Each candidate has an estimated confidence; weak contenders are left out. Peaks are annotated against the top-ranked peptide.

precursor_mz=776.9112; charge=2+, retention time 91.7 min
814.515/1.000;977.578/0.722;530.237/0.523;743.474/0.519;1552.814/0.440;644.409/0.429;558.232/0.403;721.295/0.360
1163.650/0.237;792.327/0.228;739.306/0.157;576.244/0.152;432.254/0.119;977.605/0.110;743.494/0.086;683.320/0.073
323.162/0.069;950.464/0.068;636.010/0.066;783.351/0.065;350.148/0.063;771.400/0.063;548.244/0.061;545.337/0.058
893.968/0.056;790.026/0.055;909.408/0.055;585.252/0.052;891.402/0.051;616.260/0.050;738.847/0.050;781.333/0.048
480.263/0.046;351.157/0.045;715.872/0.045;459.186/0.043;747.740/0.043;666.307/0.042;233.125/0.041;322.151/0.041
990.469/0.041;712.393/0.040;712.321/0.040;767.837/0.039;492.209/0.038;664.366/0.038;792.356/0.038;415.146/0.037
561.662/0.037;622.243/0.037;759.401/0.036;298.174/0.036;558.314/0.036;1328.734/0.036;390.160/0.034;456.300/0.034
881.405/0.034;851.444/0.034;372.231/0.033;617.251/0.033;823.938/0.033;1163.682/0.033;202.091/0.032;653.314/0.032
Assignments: y4 at 432.254; y5 +L at 545.337; y6 +V at 644.409; y7 +V at 743.474; y8 +A at 814.515; y9 +Y at 977.578; y10 +W at 1163.650; y12²⁺ +PY at 712.393; b3 +EPY at 390.160; b4 +W at 576.244; b5 +Y at 739.306; b7 +AV at 909.408; b4-H2O at 558.232; b5-H2O at 721.295; b6-H2O at 792.327; b7-H2O at 891.402; b8-H2O at 990.469; a4 at 548.244; precursor at 1552.814; internal YW at 350.148
ID: EPYWYAVVLGISR (confident, 99%)
Modified residues: none
Molecular formula: C75H109N17O19
Monoisotopic mass: 1551.8086 Da
Matched intensity: 67%
Bond coverage: 8 of 12

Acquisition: Proteins were proteolysed with trypsin. Run on timsTOF Pro.